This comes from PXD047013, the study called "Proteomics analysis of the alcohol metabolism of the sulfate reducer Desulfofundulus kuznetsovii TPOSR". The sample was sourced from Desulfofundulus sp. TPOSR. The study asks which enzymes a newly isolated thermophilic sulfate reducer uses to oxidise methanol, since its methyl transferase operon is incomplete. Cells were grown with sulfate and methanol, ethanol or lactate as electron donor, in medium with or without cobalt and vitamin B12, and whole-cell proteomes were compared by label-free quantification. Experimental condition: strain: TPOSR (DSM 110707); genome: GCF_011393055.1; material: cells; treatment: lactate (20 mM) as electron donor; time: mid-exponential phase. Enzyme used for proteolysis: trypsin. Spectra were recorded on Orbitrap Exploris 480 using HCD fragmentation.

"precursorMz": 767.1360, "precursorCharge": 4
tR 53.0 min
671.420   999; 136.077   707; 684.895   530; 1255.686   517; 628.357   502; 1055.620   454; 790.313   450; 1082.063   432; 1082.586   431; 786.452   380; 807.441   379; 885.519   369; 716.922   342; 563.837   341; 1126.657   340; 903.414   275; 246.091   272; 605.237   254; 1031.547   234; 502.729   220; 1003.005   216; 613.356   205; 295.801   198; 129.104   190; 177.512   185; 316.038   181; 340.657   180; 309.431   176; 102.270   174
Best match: PDGMGFNALTGEYVNMIEAGIVDPAKVTR
Conf.: highly likely
Elemental formula: C134H213N35O43S2
Precursor error: +4.9 ppm
Explained intensity: 75%
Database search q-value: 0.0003
Source protein: Chaperonin GroEL (groEL, A0A1M6E6S5)
Residues: 472-500
Peptide ends: one end was not made by the enzyme
Marked peaks: imm. Y (136.077), internal-NM (246.091), y11(2+) (563.837), b6 (605.237), y12(2+) (628.357), y6 (671.420), y13(2+) (684.895), y7 (786.452), b8 (790.313), y15(2+) (807.441), y8 (885.519), b9 (903.414), y18(2+) (1003.005), y19(2+) (1031.547), y10 (1055.620), y20(2+) (1082.063), y11 (1126.657), y12 (1255.686)